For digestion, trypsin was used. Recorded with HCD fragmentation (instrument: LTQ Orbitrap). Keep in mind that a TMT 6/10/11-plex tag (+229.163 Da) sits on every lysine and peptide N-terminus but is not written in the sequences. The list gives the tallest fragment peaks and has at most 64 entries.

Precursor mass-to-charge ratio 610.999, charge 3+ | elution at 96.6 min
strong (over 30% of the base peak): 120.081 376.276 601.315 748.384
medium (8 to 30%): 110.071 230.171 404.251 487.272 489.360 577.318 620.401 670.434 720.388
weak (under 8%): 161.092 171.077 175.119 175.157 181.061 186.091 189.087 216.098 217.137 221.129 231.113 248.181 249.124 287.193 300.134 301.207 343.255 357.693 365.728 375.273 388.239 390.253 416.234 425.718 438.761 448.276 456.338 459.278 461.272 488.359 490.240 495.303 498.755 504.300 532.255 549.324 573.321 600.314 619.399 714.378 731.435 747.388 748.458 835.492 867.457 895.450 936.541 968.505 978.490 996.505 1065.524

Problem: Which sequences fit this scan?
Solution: {"GEANFFTSQMIK": "99%"}

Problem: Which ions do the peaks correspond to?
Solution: 120.08 (imm(F)); 161.09 (TS-CO internal); 171.08 (TS-H2O internal); 189.09 (TS internal); 216.10 (SQ internal); 221.13 (FT-CO internal); 230.17 (whole tag); 231.11 (FT-H2O internal); 249.12 (FT internal); 287.19 (b(1)); 376.28 (y(1)); 388.24 (a(2)); 416.23 (b(2)); 459.28 (a(3)); 487.27 (b(3)); 489.36 (y(2)); 573.32 (a(4)); 601.32 (b(4)); 620.40 (y(3)); 720.39 (a(5)); 731.44 (y(4)-NH3); 748.38 (b(5)); 748.46 (y(4)); 835.49 (y(5)); 867.46 (a(6)); 895.45 (b(6)); 936.54 (y(6)); 968.51 (a(7)); 978.49 (b(7)-H2O); 996.51 (b(7)); 1065.52 (b(8)-H2O)

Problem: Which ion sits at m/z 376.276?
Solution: m/z 376.276 is due to y(1), that is, the last residue (K), charge 1+.

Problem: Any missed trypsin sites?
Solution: Zero missed sites.

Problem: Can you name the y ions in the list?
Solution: y1, y2, y3, y4, y5 and y6.